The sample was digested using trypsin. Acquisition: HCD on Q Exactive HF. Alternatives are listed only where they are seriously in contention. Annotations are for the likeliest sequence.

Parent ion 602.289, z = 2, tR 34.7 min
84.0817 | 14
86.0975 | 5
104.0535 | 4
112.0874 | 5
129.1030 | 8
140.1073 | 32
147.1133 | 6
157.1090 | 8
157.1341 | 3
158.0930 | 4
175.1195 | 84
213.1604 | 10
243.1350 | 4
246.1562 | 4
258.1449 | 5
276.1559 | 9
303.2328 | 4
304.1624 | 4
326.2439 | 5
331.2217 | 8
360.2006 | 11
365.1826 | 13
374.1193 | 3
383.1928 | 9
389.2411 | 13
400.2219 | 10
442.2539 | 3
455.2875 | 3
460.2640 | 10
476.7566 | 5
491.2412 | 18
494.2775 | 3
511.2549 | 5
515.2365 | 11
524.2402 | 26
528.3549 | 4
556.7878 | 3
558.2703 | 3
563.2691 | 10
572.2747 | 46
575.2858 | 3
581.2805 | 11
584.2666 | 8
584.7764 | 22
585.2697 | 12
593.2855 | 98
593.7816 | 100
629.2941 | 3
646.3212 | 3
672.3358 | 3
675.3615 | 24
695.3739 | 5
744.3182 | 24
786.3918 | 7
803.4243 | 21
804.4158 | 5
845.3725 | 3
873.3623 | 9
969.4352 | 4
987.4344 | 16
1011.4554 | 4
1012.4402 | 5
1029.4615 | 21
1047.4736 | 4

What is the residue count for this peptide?
Length: 9 residues.

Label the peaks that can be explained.
175.1195 = y1 | 331.2217 = y2 | 460.2640 = y3 | 575.2858 = y4 | 374.1193 = b3 | 629.2941 = b5 | 744.3182 = b6 | 873.3623 = b7 | 1029.4615 = b8 | 515.2365 = b8++ | 157.1090 = y1-H2O | 158.0930 = y1-NH3 | 442.2539 = y3-H2O | 558.2703 = y4-NH3 | 1011.4554 = b8-H2O | 1012.4402 = b8-NH3 | 845.3725 = a7 | 593.2855 = parent-H2O++ | 593.7816 = parent-NH3++ | 104.0535 = imm M | 112.0874 = imm R-NH3

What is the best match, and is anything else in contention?
[Gln->pyro-Glu]-QMMVRDERR
Confidence: 95%